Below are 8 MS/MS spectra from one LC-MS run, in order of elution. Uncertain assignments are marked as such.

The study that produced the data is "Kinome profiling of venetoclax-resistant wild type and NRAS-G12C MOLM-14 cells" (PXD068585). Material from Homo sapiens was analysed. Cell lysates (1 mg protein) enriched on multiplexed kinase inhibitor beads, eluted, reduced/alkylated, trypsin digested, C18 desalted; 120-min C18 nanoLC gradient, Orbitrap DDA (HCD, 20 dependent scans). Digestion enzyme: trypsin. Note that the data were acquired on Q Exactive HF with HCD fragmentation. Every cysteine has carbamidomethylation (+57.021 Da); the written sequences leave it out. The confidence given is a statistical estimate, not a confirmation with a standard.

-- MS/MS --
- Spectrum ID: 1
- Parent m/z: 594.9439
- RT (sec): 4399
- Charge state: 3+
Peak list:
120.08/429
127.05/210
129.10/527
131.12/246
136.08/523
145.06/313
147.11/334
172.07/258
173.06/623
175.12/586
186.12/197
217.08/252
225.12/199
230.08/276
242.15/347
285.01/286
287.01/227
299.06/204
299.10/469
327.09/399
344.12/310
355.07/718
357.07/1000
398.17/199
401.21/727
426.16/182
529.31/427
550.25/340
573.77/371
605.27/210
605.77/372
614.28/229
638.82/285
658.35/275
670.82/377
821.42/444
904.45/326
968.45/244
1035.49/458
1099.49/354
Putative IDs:
#1 N(deam)GGNVLQMM(ox)YEKPER (0.95)
Modifications: deamidation on N1 and oxidation on M9
Intensity explained: 60%
Peak assignments: y1 = 175.12 | y3 = 401.21 | y4 = 529.31 | y5 = 658.35 | y6 = 821.42 | y7 = 968.45 | y8 = 1099.49 | y8 2+ = 550.25 | y9 2+ = 614.28 | y10 2+ = 670.82 | b2 = 173.06 | b3 = 230.08 | b4 = 344.12 | y7-CH4SO = 904.45 | y8-CH4SO = 1035.49 | y9-H2O 2+ = 605.27 | y9-NH3 2+ = 605.77 | y10-CH4SO 2+ = 638.82 | b4-NH3 = 327.09 | b5-NH3 = 426.16 | a2 = 145.06 | GN internal = 172.07 | LQ internal = 242.15 | Imm-Y = 136.08

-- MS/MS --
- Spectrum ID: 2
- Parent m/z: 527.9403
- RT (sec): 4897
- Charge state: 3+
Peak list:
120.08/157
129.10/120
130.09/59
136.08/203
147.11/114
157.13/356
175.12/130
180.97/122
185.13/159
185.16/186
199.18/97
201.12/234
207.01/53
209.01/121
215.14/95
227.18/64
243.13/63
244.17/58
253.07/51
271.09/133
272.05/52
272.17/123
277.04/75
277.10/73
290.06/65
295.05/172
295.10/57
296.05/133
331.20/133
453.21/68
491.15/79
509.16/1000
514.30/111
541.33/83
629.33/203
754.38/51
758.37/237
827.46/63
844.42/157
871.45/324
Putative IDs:
#1 VYTHEVVTLW(ox)YR (0.35)
Peak assignments: y1 = 175.12 | y5 = 754.38 | Imm-Y = 136.08

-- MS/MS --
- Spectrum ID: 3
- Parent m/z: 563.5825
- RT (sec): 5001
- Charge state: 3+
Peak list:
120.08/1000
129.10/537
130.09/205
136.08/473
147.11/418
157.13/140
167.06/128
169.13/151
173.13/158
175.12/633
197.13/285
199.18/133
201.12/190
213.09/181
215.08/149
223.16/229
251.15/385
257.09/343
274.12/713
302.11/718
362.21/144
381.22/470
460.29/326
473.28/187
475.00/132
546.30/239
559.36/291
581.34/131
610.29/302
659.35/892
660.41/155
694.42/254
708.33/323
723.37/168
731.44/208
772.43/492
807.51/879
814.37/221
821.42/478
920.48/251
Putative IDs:
#1 STQDEFEELTM(ox)SQK (0.90)
Modifications: oxidation on M11
Intensity explained: 20%
Cleavage: one end was not made by the enzyme
Peak assignments: y1 = 147.11 | y3 = 362.21 | y5 = 610.29 | y6 = 723.37 | y1-H2O = 129.10 | y1-NH3 = 130.09 | Imm-F = 120.08

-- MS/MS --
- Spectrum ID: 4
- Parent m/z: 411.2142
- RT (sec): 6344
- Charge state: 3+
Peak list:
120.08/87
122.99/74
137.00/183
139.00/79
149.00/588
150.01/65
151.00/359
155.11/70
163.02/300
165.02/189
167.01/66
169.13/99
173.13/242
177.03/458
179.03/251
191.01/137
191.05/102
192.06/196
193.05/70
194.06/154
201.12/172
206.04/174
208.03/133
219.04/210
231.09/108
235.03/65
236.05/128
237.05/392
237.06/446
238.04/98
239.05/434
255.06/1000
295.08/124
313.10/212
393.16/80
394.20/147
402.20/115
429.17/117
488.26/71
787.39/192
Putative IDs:
#1 LSLMPW(ox)FHGK (0.35)
Peak assignments: y4 = 488.26 | y6 = 787.39 | y6 2+ = 394.20 | b2 = 201.12 | a2 = 173.13 | Imm-F = 120.08

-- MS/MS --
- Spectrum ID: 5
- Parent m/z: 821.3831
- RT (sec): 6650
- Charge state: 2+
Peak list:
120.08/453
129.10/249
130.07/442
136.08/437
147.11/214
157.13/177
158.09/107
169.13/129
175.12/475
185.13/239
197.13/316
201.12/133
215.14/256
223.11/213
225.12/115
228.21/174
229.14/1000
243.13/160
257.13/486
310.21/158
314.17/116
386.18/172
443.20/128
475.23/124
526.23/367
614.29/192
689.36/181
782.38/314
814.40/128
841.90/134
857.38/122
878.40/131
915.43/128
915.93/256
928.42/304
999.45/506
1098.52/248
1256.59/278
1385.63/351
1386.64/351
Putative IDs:
#1 (+26)-VMEGTVAAQDEFYR (0.80)
Peak assignments: y1 = 175.12 | y4 = 614.29 | y6 = 857.38 | y7 = 928.42 | y8 = 999.45 | y9 = 1098.52 | y11 = 1256.59 | y12 = 1385.63 | b2 = 257.13 | b3 = 386.18 | b4 = 443.20 | y1-NH3 = 158.09 | b5-H2O = 526.23 | a2 = 229.14 | TV internal = 201.12 | Imm-F = 120.08 | Imm-Y = 136.08 | y12 isotope = 1386.64

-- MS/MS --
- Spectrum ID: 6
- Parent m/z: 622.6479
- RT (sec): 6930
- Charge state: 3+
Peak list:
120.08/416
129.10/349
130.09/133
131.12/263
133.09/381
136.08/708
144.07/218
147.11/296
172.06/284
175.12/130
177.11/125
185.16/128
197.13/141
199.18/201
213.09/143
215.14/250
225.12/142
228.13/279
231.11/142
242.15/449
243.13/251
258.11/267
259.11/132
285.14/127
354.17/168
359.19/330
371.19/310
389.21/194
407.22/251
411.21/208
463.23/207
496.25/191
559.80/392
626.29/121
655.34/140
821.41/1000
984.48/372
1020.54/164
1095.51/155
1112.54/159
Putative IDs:
#1 (ac)-ELQELVQYPVEHPDK (0.50)
Peak assignments: y1 = 147.11 | y3 = 359.19 | y4 = 496.25 | y7 = 821.41 | y7 2+ = 411.21 | y8 = 984.48 | y9 = 1112.54 | b1 = 172.06 | b2 = 285.14 | y1-H2O = 129.10 | y1-NH3 = 130.09 | y9-NH3 = 1095.51 | a1 = 144.07 | PV internal = 197.13 | PD internal = 213.09 | EL-CO internal = 215.14 | EL-H2O internal = 225.12 | VQ internal = 228.13 | LQ internal = 242.15 | EL internal = 243.13 | QE internal = 258.11 | LQE internal = 371.19 | PVEH internal = 463.23 | Imm-Y = 136.08

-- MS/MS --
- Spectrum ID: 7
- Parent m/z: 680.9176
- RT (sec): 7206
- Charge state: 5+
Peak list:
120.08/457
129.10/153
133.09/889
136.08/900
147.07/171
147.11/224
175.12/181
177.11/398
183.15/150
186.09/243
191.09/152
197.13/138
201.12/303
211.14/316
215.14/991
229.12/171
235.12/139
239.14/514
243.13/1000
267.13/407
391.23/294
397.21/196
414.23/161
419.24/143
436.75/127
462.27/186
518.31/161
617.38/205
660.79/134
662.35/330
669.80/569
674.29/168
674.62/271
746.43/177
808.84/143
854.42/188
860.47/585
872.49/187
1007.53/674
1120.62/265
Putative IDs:
#1 IEVEQALAHPYLEQYYDPSDEPIAEAPFK and a calcium ion in place of two protons (+37.947 Da), position not fixed by the fragments (0.40)
Peak assignments: y1 = 147.11 | y3 = 391.23 | y4 = 462.27 | y6 = 662.35 | y8 = 872.49 | y8 2+ = 436.75 | y12 2+ = 669.80 | y14 2+ = 808.84 | b2 = 243.13 | y1-H2O = 129.10 | y12-H2O 2+ = 660.79 | a2 = 215.14 | PI-CO internal = 183.15 | EV-CO internal = 201.12 | PI internal = 211.14 | EV internal = 229.12 | HP internal = 235.12 | Imm-F = 120.08 | Imm-Y = 136.08

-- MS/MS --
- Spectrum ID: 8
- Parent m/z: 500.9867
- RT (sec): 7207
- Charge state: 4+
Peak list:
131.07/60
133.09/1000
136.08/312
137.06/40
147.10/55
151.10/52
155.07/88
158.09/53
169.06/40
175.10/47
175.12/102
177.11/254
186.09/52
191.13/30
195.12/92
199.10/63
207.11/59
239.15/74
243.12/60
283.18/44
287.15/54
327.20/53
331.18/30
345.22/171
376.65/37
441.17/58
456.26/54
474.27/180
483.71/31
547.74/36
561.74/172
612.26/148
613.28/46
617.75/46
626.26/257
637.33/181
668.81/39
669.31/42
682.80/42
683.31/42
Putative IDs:
#1 GQVLNSDELQELYEGLR and a calcium ion in place of two protons (+37.947 Da), position not fixed by the fragments (0.40)
Peak assignments: y1 = 175.12 | y3 = 345.22 | y4 = 474.27 | y5 = 637.33 | b2 = 186.09 | y4-H2O = 456.26 | b2-NH3 = 169.06 | a2 = 158.09 | VLN internal = 327.20 | Imm-Y = 136.08